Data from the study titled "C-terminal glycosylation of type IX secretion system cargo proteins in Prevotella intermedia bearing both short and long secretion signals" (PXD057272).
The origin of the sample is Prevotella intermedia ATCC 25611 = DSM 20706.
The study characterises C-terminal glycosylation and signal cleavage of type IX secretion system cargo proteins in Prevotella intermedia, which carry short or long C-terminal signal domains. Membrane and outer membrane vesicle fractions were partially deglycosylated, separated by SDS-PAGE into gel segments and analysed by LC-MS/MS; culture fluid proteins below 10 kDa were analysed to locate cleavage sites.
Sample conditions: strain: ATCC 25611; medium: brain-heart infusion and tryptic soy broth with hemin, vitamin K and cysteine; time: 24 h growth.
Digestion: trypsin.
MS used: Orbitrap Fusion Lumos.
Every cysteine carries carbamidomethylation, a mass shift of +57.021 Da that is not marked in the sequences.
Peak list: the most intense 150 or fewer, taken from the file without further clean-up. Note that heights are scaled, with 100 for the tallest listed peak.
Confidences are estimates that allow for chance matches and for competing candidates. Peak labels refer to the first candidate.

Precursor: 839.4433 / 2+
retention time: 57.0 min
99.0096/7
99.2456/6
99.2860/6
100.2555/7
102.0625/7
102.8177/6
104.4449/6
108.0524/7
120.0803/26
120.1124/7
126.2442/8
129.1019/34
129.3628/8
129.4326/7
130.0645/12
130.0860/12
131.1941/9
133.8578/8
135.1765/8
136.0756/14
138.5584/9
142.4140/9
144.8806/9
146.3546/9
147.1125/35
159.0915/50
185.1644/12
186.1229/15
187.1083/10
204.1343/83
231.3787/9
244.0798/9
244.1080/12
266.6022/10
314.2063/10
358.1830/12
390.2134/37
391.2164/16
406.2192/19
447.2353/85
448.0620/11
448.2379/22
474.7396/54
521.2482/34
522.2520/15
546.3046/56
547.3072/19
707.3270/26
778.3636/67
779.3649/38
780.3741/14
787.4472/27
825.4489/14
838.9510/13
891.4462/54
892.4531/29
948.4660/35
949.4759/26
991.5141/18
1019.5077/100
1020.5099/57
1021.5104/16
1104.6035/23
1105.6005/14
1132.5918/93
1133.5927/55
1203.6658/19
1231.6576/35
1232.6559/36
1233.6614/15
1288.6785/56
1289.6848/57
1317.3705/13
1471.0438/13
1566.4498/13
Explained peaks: y1 +K at 147.1125; y2 +G at 204.1343; y3 +W at 390.2134; y4 +G at 447.2353; y5 +V at 546.3046; y8 +GAI at 787.4472; b4 at 521.2482; b5 +W at 707.3270; b6 +A at 778.3636; b7 +I at 891.4462; b8 +G at 948.4660; b8(2+) at 474.7396; b9 +A at 1019.5077; b10 +I at 1132.5918; b11 +V at 1231.6576; b12 +G at 1288.6785; y1-18 at 129.1019; y1-17 at 130.0860; y2-18 at 186.1229; y2-17 at 187.1083; a9 at 991.5141; a11 at 1203.6658; internal GW at 244.1080; imm W at 159.0915; y3 iso1 at 391.2164; y4 iso1 at 448.2379; b4 iso1 at 522.2520; y5 iso1 at 547.3072; b6 iso1 at 779.3649; b6 iso2 at 780.3741; b7 iso1 at 892.4531; b8 iso1 at 949.4759; b9 iso1 at 1020.5099; b9 iso2 at 1021.5104; b10 iso1 at 1133.5927; b11 iso1 at 1232.6559; b11 iso2 at 1233.6614; b12 iso1 at 1289.6848
Call: INRDWAIGAIVGWGK and a sodium ion in place of a proton (+21.982 Da), position not fixed by the fragments
Assignment confidence: fairly confident, 90%
Other possibilities: n/a
Neutral mass: 1676.872 Da